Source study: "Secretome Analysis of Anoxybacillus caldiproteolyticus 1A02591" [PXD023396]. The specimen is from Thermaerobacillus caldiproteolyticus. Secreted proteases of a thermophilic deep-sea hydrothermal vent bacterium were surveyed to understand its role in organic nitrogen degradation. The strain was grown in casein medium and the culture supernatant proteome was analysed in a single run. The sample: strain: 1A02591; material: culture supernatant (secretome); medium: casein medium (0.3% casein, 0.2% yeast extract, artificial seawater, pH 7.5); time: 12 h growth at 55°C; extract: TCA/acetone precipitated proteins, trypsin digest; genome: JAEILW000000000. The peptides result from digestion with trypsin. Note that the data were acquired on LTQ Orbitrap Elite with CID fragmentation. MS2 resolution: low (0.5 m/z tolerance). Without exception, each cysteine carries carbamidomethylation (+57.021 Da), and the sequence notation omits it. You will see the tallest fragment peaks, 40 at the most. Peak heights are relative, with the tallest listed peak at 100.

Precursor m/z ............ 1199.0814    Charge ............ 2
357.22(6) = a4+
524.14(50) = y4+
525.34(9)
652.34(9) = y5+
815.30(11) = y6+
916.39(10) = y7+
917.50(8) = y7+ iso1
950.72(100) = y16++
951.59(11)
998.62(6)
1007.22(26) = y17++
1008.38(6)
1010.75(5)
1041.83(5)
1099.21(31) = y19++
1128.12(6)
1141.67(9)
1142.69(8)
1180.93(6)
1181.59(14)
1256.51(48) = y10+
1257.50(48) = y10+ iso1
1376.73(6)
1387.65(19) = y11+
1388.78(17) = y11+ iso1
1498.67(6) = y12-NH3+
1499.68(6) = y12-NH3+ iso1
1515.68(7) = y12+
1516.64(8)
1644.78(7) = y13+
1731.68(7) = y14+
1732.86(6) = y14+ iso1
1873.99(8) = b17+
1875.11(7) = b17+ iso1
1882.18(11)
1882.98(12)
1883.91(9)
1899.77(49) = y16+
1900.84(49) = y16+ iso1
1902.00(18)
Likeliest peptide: AEALLPASEQMPNETYKPHDR
Est. probability: 99%
Competing matches: nothing close
PTMs: none; Formula: C103H161N29O35S; Theoretical neutral mass: 2396.1431 Da; Error: +2.2 ppm; Taxon: Thermaerobacillus caldiproteolyticus; Neutral mass: 2396.148 Da